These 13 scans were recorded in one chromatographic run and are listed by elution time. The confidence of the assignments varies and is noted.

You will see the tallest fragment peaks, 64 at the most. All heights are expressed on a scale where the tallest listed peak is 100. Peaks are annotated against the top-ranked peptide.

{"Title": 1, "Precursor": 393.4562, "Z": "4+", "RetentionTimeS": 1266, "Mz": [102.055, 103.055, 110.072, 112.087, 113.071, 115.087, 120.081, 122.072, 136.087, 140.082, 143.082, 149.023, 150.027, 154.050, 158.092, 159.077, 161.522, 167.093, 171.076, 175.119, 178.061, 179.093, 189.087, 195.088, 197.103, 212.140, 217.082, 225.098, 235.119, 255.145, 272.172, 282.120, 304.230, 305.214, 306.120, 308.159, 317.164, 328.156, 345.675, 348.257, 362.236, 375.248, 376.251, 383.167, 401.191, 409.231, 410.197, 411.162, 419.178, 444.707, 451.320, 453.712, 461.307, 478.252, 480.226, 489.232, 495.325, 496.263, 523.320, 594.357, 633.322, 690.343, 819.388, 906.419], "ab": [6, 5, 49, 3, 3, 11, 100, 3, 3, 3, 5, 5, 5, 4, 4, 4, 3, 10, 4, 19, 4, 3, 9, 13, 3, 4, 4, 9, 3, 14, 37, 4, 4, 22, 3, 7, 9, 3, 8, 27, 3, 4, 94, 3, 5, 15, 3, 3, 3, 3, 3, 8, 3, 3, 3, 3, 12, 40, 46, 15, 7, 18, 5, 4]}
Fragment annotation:
  175.119 y(1)
  272.172 y(2)
  409.231 y(3)
  496.263 y(4)
  633.322 y(5)
  317.164 y(5)++
  690.343 y(6)
  345.675 y(6)++
  819.388 y(7)
  410.197 y(7)++
  906.419 y(8)
  453.712 y(8)++
  489.232 y(9)++
  376.251 b(1)
  523.320 b(2)
  594.357 b(3)
  158.092 y(1)-NH3
  255.145 y(2)-NH3
  478.252 y(4)-H2O
  308.159 y(5)-H2O++
  401.191 y(7)-H2O++
  444.707 y(8)-H2O++
  480.226 y(9)-H2O++
  348.257 a(1)
  495.325 a(2)
  115.087 AA-CO internal
  143.082 AA internal
  159.077 AS internal
  167.093 GH-CO internal
  189.087 SE-CO internal
  195.088 GH internal
  197.103 HS-CO internal
  217.082 SE internal
  225.098 HS internal
  235.119 HP internal
  282.120 GHS internal
  411.162 SEGH internal
  419.178 GHSH internal
  102.055 immonium E
  110.072 immonium H
  112.087 immonium R-NH3
  120.081 immonium F
  305.214 tag ion
Candidate sequences:
  (tmtpro)-AFAASEGHSHPR (99%)
Molecular formula: C62[13C]7H104N20[15N]2O20; Calculated monoisotopic mass: 1569.7973 Da; Neutral mass: 1569.796 Da

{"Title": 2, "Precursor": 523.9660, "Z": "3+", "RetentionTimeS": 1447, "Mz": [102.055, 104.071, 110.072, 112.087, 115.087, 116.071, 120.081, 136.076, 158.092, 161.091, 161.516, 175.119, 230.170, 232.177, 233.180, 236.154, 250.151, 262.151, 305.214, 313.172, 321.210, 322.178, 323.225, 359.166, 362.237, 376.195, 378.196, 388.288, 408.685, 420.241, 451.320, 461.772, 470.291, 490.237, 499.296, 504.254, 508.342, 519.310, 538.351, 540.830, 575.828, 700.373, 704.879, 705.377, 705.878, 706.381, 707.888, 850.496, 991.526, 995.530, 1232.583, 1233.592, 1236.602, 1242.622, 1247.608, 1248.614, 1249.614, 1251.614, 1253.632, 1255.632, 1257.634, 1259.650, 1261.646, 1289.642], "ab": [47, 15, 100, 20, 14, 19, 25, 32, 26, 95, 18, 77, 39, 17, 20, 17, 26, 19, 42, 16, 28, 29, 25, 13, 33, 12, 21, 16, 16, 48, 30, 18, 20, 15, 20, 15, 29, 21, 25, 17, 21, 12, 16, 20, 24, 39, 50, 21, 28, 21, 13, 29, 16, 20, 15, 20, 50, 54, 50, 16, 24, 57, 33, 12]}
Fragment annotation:
  175.119 y(1)
  262.151 y(2)
  376.195 y(3)
  490.237 y(4)
  461.772 y(5)++
  575.828 y(7)++
  420.241 b(1)
  519.310 b(2)
  540.830 b(4)++
  158.092 y(1)-NH3
  359.166 y(3)-NH3
  102.055 immonium E
  112.087 immonium R-NH3
  305.214 tag ion
Candidate sequences:
  (tmtpro)-DVEK(tmtpro)NNSR (99%)
Molecular formula: C53[13C]14H114N16[15N]4O22; Calculated monoisotopic mass: 1568.8768 Da; Neutral mass: 1568.876 Da

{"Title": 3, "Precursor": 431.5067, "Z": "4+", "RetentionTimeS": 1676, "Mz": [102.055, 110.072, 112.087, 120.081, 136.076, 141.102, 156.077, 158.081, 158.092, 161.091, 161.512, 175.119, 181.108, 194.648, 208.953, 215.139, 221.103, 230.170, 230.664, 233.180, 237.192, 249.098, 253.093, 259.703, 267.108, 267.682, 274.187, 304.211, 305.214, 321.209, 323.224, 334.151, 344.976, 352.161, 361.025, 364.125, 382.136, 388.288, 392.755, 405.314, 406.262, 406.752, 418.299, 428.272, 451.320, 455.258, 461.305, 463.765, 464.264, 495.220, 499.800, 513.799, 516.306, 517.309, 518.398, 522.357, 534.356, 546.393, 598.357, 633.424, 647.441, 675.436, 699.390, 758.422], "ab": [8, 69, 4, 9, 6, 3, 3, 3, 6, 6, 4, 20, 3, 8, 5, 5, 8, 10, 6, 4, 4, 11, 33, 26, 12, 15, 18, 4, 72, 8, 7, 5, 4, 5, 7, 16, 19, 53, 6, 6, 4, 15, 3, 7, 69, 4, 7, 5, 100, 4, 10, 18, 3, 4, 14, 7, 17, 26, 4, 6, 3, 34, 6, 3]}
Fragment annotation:
  451.320 y(1)
  598.357 y(2)
  546.393 b(2)
  675.436 b(3)
  406.752 b(4)++
  464.264 b(5)++
  513.799 b(6)++
  534.356 y(2)-CH4SO
  633.424 y(3)-CH4SO
  455.258 b(5)-H2O++
  405.314 a(1)
  518.398 a(2)
  647.441 a(3)
  249.098 EH-H2O internal
  253.093 HD internal
  267.108 EH internal
  352.161 HDV internal
  364.125 EHD-H2O internal
  382.136 EHD internal
  495.220 IEHD internal
  102.055 immonium E
  110.072 immonium H
  305.214 tag ion
Candidate sequences:
  K(tmtpro)IEHDVVM(ox)K(tmtpro) (80%)
  (tmtpro)-KIEHDVVM(ox)K(tmtpro) (15%)
Neutral mass: 1721.998 Da

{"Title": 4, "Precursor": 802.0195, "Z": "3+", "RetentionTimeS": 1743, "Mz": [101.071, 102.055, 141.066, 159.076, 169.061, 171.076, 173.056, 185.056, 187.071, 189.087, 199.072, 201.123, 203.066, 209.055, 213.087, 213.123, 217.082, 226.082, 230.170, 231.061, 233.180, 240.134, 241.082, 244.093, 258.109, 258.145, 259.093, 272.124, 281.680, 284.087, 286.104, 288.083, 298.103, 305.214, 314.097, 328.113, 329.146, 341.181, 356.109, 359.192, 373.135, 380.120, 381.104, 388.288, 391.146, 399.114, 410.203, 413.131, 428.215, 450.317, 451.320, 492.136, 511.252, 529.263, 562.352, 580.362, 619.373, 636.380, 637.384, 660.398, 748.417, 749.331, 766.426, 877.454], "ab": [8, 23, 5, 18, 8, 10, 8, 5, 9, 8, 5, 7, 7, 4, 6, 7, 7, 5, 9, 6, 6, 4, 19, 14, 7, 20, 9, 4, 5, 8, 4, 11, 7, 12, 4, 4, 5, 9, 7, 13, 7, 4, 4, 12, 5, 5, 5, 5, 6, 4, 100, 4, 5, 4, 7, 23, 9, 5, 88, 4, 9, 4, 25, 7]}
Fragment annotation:
  451.320 y(1)
  580.362 y(2)
  637.384 y(3)
  766.426 y(4)
  159.076 b(2)
  258.145 b(3)
  359.192 b(4)
  749.331 b(8)
  562.352 y(2)-H2O
  281.680 y(2)-H2O++
  619.373 y(3)-H2O
  748.417 y(4)-H2O
  877.454 y(5)-NH3
  141.066 b(2)-H2O
  240.134 b(3)-H2O
  341.181 b(4)-H2O
  428.215 b(5)-H2O
  529.263 b(6)-H2O
  169.061 EG-H2O internal
  171.076 TS-H2O internal
  173.056 GD internal
  185.056 SD-H2O internal
  187.071 EG internal
  189.087 TS internal
  199.072 SE-H2O internal
  201.123 VT internal
  203.066 SD internal
  217.082 SE internal
  231.061 DD internal
  241.082 EE-H2O internal
  244.093 DQ internal
  258.109 QE internal
  259.093 EE internal
  288.083 GDD internal
  373.135 DQE internal
  391.146 STSD internal
  101.071 immonium Q
  102.055 immonium E
  305.214 tag ion
Candidate sequences:
  TGVTSTSDSEEEGDDQEGEK(tmtpro) (90%)
Molecular formula: C88[13C]7H151N23[15N]2O47; Calculated monoisotopic mass: 2403.0370 Da; Neutral mass: 2403.037 Da

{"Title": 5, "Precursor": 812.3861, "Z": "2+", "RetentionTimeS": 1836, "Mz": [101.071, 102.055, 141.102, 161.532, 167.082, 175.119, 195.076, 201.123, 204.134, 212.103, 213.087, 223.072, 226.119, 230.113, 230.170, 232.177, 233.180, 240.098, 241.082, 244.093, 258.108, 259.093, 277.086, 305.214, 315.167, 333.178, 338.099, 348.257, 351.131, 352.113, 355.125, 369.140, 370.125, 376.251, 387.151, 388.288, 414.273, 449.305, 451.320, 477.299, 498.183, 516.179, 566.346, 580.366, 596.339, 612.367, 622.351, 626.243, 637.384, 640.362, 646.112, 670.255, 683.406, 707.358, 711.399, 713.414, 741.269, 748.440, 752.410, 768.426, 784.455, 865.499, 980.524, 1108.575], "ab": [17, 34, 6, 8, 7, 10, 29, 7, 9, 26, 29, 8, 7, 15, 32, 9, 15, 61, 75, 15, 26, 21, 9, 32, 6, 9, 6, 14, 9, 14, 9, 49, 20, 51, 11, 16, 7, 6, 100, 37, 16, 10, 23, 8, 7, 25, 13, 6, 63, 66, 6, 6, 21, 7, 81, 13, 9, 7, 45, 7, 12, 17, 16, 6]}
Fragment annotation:
  451.320 y(1)
  580.366 y(2)
  637.384 y(3)
  752.410 y(4)
  865.499 y(5)
  980.524 y(6)
  1108.575 y(7)
  258.108 b(2)
  387.151 b(3)
  240.098 b(2)-H2O
  241.082 b(2)-NH3
  369.140 b(3)-H2O
  370.125 b(3)-NH3
  498.183 b(4)-H2O
  626.243 b(5)-H2O
  741.269 b(6)-H2O
  101.071 a(1)
  230.113 a(2)
  244.093 QD internal
  259.093 EE internal
  102.055 immonium E
  305.214 tag ion
Candidate sequences:
  QEEEQDLDGEK(tmtpro) (99%)
Molecular formula: C60[13C]7H107N15[15N]2O29; Calculated monoisotopic mass: 1622.7596 Da; Neutral mass: 1622.758 Da

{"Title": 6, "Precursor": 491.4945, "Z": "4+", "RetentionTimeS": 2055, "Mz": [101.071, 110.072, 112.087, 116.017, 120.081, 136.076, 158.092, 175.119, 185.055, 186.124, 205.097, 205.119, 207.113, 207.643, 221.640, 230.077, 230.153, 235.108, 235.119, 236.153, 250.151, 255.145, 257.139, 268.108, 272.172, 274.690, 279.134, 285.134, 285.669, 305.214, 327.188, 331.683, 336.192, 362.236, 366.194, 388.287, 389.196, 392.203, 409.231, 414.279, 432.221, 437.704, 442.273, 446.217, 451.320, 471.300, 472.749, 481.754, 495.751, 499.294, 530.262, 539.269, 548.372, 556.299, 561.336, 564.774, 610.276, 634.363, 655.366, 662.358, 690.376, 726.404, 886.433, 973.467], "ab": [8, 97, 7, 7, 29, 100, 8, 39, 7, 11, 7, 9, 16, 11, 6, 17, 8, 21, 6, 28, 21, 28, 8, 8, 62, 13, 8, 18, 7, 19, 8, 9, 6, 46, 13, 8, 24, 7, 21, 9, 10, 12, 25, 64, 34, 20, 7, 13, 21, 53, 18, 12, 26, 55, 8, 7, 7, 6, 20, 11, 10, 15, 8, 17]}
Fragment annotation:
  175.119 y(1)
  272.172 y(2)
  409.231 y(3)
  205.119 y(3)++
  556.299 y(4)
  655.366 y(5)
  726.404 y(6)
  886.433 y(7)
  973.467 y(8)
  362.236 b(1)
  499.294 b(2)
  250.151 b(2)++
  662.358 b(3)
  331.683 b(3)++
  389.196 b(4)++
  446.217 b(5)++
  495.751 b(6)++
  539.269 b(7)++
  158.092 y(1)-NH3
  255.145 y(2)-NH3
  392.203 y(3)-NH3
  437.704 b(5)-NH3++
  530.262 b(7)-H2O++
  610.276 b(8)-H2O++
  471.300 a(2)
  634.363 a(3)
  230.077 N(deam)N internal
  235.119 HP internal
  257.139 FH-CO internal
  285.134 FH internal
  110.072 immonium H
  112.087 immonium R-NH3
  120.081 immonium F
  136.076 immonium Y
  305.214 tag ion
Candidate sequences:
  (tmtpro)-GHYN(deam)NVSC(cam)AVFHPR (85%)
  (tmtpro)-GHYNN(deam)VSC(cam)AVFHPR (15%)
Molecular formula: C80[13C]7H128N24[15N]2O24S; Calculated monoisotopic mass: 1961.9491 Da; Neutral mass: 1961.949 Da

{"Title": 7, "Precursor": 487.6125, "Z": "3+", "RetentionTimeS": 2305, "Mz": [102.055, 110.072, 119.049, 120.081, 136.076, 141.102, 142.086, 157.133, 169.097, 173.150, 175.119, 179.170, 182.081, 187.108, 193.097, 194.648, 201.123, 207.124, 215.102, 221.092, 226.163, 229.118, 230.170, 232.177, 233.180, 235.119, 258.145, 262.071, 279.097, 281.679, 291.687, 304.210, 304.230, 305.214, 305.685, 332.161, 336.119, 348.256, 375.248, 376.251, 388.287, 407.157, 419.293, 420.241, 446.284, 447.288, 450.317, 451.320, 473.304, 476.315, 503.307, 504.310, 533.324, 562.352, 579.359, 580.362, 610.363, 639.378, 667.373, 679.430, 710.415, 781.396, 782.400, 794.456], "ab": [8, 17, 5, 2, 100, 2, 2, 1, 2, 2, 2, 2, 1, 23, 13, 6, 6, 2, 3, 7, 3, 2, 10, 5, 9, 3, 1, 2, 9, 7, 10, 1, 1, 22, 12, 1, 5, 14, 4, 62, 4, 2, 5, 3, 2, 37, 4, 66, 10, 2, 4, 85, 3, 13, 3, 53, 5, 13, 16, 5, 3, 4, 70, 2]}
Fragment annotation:
  451.320 y(1)
  226.163 y(1)++
  580.362 y(2)
  679.430 y(3)
  794.456 y(4)
  376.251 b(1)
  447.288 b(2)
  504.310 b(3)
  667.373 b(4)
  782.400 b(5)
  562.352 y(2)-H2O
  281.679 y(2)-H2O++
  348.256 a(1)
  419.293 a(2)
  476.315 a(3)
  639.378 a(4)
  187.108 DV-CO internal
  193.097 GY-CO internal
  201.123 VE-CO internal
  215.102 DV internal
  221.092 GY internal
  229.118 VE internal
  279.097 YD internal
  336.119 GYD internal
  407.157 AGYD internal
  102.055 immonium E
  136.076 immonium Y
  305.214 tag ion
Candidate sequences:
  (tmtpro)-AAGYDVEK(tmtpro) (99%)
Molecular formula: C53[13C]14H107N11[15N]4O20; Calculated monoisotopic mass: 1459.8168 Da; Neutral mass: 1459.816 Da

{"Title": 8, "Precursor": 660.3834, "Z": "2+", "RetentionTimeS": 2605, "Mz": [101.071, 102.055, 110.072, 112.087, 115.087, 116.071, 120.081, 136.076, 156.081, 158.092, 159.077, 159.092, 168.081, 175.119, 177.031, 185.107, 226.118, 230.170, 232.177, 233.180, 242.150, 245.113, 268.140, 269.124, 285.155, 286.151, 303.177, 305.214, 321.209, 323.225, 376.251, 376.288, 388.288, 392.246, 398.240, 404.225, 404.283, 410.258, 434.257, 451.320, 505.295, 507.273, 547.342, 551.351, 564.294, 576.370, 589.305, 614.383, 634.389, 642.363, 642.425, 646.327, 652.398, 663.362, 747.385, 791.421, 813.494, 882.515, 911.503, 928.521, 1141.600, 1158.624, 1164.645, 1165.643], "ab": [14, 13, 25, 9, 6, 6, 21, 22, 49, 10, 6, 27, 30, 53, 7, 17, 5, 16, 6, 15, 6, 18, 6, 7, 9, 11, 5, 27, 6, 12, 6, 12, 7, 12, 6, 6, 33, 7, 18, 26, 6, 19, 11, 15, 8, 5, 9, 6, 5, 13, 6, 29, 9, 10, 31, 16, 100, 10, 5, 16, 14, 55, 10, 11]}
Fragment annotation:
  175.119 y(1)
  303.177 y(2)
  813.494 y(7)
  928.521 y(8)
  392.246 b(1)
  507.273 b(2)
  564.294 b(3)
  663.362 b(4)
  791.421 b(5)
  158.092 y(1)-NH3
  286.151 y(2)-NH3
  285.155 GVQ internal
  398.240 GVQL internal
  101.071 immonium Q
  112.087 immonium R-NH3
  305.214 tag ion
Candidate sequences:
  (tmtpro)-SN(deam)GVQLLQR (99%)
Molecular formula: C50[13C]7H99N15[15N]2O18; Calculated monoisotopic mass: 1318.7530 Da; Neutral mass: 1318.752 Da

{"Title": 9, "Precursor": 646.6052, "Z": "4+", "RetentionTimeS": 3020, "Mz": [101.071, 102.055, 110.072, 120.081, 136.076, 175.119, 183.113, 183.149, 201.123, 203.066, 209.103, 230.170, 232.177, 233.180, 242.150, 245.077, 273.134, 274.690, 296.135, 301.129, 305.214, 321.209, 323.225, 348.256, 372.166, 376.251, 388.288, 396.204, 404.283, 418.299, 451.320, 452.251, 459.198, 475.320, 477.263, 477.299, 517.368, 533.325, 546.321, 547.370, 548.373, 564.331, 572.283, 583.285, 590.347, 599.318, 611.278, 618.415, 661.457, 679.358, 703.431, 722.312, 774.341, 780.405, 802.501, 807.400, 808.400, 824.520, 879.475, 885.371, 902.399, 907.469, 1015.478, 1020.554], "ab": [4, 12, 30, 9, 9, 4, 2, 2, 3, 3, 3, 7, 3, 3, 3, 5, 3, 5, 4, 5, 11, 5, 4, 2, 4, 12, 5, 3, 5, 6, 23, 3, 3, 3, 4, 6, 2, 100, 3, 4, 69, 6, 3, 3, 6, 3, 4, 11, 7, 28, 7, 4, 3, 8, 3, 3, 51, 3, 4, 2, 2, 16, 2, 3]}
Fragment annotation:
  451.320 y(1)
  548.373 y(2)
  274.690 y(2)++
  661.457 y(3)
  824.520 y(4)
  376.251 b(1)
  477.299 b(2)
  564.331 b(3)
  679.358 b(4)
  808.400 b(5)
  907.469 b(6)
  1020.554 b(7)
  546.321 b(3)-H2O
  348.256 a(1)
  780.405 a(5)
  879.475 a(6)
  183.113 LS-H2O internal
  201.123 LS internal
  203.066 SD internal
  209.103 AH internal
  242.150 LQ internal
  245.077 DE internal
  273.134 HY-CO internal
  296.135 SAH internal
  301.129 HY internal
  372.166 AHY internal
  459.198 SAHY internal
  101.071 immonium Q
  102.055 immonium E
  110.072 immonium H
  136.076 immonium Y
  305.214 tag ion
Candidate sequences:
  (tmtpro)-ATSDEVLQSDLSAHYIPK(tmtpro) via the M+1 peak (99%)
Molecular formula: C102[13C]14H186N24[15N]4O37; Calculated monoisotopic mass: 2581.3885 Da; Neutral mass: 2582.392 Da (M+1 peak)

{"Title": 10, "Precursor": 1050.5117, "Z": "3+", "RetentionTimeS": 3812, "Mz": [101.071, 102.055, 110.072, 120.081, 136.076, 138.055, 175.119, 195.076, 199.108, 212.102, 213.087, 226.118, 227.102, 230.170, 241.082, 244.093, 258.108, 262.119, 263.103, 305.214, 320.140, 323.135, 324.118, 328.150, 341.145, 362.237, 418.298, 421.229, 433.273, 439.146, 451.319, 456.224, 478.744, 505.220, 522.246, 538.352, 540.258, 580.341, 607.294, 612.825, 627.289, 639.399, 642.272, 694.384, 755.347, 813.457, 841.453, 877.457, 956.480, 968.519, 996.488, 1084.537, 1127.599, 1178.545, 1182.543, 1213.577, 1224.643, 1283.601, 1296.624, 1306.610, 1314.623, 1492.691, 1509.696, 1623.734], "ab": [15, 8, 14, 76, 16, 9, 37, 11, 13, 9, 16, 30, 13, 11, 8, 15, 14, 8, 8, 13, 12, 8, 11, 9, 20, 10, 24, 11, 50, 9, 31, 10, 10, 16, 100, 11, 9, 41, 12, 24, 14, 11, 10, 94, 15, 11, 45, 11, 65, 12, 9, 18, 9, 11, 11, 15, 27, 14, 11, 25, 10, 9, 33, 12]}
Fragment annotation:
  175.119 y(1)
  540.258 y(3)
  627.289 y(4)
  755.347 y(5)
  996.488 y(7)
  1182.543 y(9)
  1283.601 y(10)
  1509.696 y(12)
  1623.734 y(13)
  362.237 b(1)
  433.273 b(2)
  580.341 b(3)
  694.384 b(4)
  841.453 b(5)
  956.480 b(6)
  1084.537 b(7)
  1213.577 b(8)
  1314.623 b(9)
  522.246 y(3)-H2O
  262.119 y(3)-NH3++
  1296.624 b(9)-H2O
  813.457 a(5)
  199.108 PE-CO internal
  212.102 NP internal
  227.102 PE internal
  244.093 DQ internal
  258.108 QE internal
  263.103 FD internal
  323.135 NPE-H2O internal
  328.150 PET internal
  341.145 NPE internal
  642.272 PETGEQ internal
  101.071 immonium Q
  102.055 immonium E
  120.081 immonium F
  136.076 immonium Y
  305.214 tag ion
Candidate sequences:
  (tmtpro)-GAFNFDQETVINPETGEQIQSW(ox)YR (75%)
Neutral mass: 3148.513 Da

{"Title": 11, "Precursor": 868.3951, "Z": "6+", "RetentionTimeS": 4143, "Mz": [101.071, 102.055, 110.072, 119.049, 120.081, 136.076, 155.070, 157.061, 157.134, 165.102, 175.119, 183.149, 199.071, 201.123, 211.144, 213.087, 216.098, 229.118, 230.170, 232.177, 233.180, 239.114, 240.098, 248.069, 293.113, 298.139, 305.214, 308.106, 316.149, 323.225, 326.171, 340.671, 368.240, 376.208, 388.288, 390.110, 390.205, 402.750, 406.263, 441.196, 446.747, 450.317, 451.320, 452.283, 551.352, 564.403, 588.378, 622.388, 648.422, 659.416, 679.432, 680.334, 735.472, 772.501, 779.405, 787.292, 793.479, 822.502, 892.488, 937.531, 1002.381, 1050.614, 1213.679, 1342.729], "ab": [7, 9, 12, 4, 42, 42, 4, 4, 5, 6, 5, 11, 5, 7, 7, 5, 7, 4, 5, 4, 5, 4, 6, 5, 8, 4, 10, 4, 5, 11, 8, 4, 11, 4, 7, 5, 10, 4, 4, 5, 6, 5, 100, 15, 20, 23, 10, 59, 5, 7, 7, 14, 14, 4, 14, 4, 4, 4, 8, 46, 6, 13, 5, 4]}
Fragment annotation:
  451.320 y(1)
  564.403 y(2)
  679.432 y(3)
  793.479 y(4)
  452.283 b(1)
  551.352 b(2)
  622.388 b(3)
  735.472 b(4)
  822.502 b(5)
  937.531 b(6)
  1050.614 b(7)
  1213.679 b(8)
  1342.729 b(9)
  183.149 PI-CO internal
  201.123 IS internal
  211.144 PI internal
  216.098 SQ internal
  229.118 DL internal
  239.114 TH internal
  248.069 C(cam)S internal
  293.113 YE internal
  298.139 ISD-H2O internal
  308.106 FC(cam) internal
  316.149 ISD internal
  326.171 PID internal
  390.110 C(cam)ND internal
  441.196 PIDD internal
  101.071 immonium Q
  102.055 immonium E
  110.072 immonium H
  120.081 immonium F
  136.076 immonium Y
  305.214 tag ion
Candidate sequences:
  (tmtpro)-FVAISDLYEPIDDGC(cam)ESQVFC(cam)SC(cam)SYDATTHFETTC(cam)NDIK(tmtpro) via the M+2 peak (50%)
  (tmtpro)-FVAISDLYEPIDDGC(cam)ESQ(deam)VFC(cam)SC(cam)SYDATTHFETTC(cam)NDIK(tmtpro) via the M+1 peak (20%)
  (tmtpro)-FVAISDLYEPIDDGC(cam)ESQVFC(cam)SC(cam)SYDATTHFETTC(cam)N(deam)DIK(tmtpro) via the M+1 peak (15%)
Neutral mass: 5204.327 Da (M+2 peak)

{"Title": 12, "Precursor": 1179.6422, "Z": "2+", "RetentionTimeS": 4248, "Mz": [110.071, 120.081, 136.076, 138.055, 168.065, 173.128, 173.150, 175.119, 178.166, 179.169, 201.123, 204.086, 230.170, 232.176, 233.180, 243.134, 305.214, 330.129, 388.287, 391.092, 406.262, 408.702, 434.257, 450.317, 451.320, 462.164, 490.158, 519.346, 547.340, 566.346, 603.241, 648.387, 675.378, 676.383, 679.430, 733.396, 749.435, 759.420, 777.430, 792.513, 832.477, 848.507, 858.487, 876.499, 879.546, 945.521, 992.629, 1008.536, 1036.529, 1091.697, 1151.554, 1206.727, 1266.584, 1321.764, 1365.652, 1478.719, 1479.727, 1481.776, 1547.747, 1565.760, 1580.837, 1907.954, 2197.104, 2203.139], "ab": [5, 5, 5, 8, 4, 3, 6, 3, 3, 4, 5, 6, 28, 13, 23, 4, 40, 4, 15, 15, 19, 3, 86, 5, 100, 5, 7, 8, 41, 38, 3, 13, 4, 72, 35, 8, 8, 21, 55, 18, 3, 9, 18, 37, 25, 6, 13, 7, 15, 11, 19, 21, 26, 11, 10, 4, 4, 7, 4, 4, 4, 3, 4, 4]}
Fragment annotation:
  451.320 y(1)
  566.346 y(2)
  679.430 y(3)
  792.513 y(4)
  879.546 y(5)
  992.629 y(6)
  1091.697 y(7)
  1206.727 y(8)
  1481.776 y(10)
  1580.837 y(11)
  434.257 b(1)
  547.340 b(2)
  676.383 b(3)
  777.430 b(4)
  876.499 b(5)
  1036.529 b(6)
  1151.554 b(7)
  1266.584 b(8)
  1365.652 b(9)
  1565.760 b(11)
  759.420 b(4)-H2O
  858.487 b(5)-H2O
  1547.747 b(11)-H2O
  406.262 a(1)
  519.346 a(2)
  648.387 a(3)
  749.435 a(4)
  848.507 a(5)
  1008.536 a(6)
  173.128 TV-CO internal
  201.123 TV internal
  243.134 LE internal
  330.129 N(deam)DV internal
  391.092 C(cam)N(deam)D internal
  490.158 VC(cam)N(deam)D internal
  305.214 tag ion
Candidate sequences:
  (tmtpro)-ELETVC(cam)N(deam)DVLSLLDK(tmtpro) via the M+1 peak (90%)
Molecular formula: C90[13C]14H175N19[15N]4O35S; Calculated monoisotopic mass: 2356.2693 Da; Neutral mass: 2357.270 Da (M+1 peak)

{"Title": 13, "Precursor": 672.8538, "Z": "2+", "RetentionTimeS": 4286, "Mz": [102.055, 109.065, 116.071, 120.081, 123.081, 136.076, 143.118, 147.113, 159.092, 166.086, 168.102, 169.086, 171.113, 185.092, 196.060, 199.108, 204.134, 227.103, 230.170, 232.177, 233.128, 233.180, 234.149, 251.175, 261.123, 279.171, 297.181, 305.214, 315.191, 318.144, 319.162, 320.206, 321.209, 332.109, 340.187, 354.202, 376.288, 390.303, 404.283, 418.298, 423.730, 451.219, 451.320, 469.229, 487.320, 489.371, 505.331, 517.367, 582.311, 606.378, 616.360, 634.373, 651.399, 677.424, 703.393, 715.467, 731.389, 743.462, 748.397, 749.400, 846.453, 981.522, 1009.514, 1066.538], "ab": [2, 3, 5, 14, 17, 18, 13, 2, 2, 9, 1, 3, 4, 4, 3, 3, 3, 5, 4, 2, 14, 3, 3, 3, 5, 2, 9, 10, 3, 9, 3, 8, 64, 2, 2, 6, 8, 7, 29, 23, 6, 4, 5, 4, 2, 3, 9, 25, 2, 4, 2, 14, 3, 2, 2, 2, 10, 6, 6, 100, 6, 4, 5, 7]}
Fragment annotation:
  166.086 y(1)
  279.171 y(2)
  418.298 b(1)
  505.331 b(2)
  634.373 b(3)
  749.400 b(4)
  846.453 b(5)
  1009.514 b(6)
  1066.538 b(7)
  487.320 b(2)-H2O
  616.360 b(3)-H2O
  731.389 b(4)-H2O
  390.303 a(1)
  606.378 a(3)
  981.522 a(6)
  143.118 GI-CO internal
  171.113 GI internal
  233.128 PY-CO internal
  261.123 PY internal
  318.144 PYG internal
  332.109 SED internal
  102.055 immonium E
  120.081 immonium F
  136.076 immonium Y
  305.214 tag ion
Candidate sequences:
  (tmtpro)-LSEDPYGIF (99%)
Molecular formula: C57[13C]7H94N10[15N]2O19; Calculated monoisotopic mass: 1343.6934 Da; Neutral mass: 1343.693 Da

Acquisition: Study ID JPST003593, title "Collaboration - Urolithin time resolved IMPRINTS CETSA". The biological source of the sample is Homo sapiens. Recorded for this sample: strain: HEK293; material: cells; fraction: 8. Proteolytic enzyme: trypsin. MS/MS on Q Exactive, fragmentation by HCD.